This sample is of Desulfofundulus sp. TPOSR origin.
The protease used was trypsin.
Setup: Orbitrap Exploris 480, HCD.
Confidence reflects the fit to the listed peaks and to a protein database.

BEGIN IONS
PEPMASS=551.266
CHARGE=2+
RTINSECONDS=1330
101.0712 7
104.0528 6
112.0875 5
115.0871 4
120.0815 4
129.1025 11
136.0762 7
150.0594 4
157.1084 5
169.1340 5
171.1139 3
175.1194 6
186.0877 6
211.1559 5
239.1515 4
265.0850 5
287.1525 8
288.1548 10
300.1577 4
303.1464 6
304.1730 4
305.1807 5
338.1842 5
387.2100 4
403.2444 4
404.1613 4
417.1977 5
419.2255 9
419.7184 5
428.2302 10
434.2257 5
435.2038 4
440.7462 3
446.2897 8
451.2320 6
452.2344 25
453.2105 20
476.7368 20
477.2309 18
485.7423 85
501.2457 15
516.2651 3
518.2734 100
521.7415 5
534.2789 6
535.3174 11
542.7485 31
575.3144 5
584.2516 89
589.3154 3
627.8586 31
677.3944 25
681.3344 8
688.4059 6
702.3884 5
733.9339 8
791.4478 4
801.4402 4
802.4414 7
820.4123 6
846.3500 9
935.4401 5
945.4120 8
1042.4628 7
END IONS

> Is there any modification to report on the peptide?
No, none.

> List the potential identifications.
1. RVFDYRDM | 0.99

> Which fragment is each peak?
[(150.06, "y1"), (265.09, "y2"), (584.25, "y4"), (846.35, "y6"), (945.41, "y7"), (403.24, "b3"), (518.27, "b4"), (681.33, "b5"), (419.23, "b6++"), (476.74, "b7++"), (404.16, "y3-NH3"), (239.15, "b2-NH3"), (501.25, "b4-NH3"), (820.41, "b6-NH3"), (935.44, "b7-NH3"), (542.75, "p-NH3++"), (104.05, "M immonium"), (112.09, "R-NH3 immonium"), (120.08, "F immonium"), (136.08, "Y immonium")]

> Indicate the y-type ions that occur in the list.
y1, y2, y4, y6 and y7.

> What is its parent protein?
Phenylacetate-coenzyme A ligase (SAMN02745219_00225, A0A1M6APC6, Desulfofundulus thermosubterraneus), residues 421 to 428.

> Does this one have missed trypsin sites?
Missed sites: 2, after R1 and R6.